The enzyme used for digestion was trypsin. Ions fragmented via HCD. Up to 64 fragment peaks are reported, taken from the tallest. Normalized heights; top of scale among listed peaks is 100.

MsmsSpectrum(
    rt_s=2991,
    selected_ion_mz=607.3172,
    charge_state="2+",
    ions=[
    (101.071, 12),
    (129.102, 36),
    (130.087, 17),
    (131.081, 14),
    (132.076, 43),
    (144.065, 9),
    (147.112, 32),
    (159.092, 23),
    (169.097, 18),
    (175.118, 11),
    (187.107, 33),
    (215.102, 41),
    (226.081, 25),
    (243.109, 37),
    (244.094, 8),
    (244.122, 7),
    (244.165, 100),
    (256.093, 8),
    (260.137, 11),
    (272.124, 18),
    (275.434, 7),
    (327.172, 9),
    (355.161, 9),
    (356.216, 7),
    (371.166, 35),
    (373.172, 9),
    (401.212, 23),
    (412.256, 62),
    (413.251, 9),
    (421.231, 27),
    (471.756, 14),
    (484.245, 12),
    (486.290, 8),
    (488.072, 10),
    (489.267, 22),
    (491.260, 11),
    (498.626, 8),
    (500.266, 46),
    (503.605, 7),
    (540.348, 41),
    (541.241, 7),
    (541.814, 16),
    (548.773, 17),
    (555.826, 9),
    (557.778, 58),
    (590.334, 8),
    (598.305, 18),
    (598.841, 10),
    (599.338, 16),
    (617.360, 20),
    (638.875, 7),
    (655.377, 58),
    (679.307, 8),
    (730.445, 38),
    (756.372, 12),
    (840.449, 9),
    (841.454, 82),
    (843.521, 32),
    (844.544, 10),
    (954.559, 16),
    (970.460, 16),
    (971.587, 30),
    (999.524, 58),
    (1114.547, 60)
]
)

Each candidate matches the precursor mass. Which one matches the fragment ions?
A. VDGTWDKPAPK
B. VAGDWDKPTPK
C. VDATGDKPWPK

A
Matching b and y ions: 16 for A, 5 for B and 8 for C.

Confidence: highly likely
Labelled peaks: [(147.112, "y1"), (244.165, "y2"), (412.256, "y4"), (540.348, "y5"), (655.377, "y6"), (841.454, "y7"), (421.231, "y7++"), (471.756, "y8++"), (999.524, "y9"), (500.266, "y9++"), (1114.547, "y10"), (557.778, "y10++"), (215.102, "b2"), (272.124, "b3"), (373.172, "b4"), (970.460, "b9"), (129.102, "y1-H2O"), (130.087, "y1-NH3"), (491.260, "y9-H2O++"), (548.773, "y10-H2O++"), (355.161, "b4-H2O"), (541.241, "b5-H2O"), (187.107, "a2"), (598.305, "parent-H2O++"), (169.097, "PA internal"), (159.092, "imm(W)")]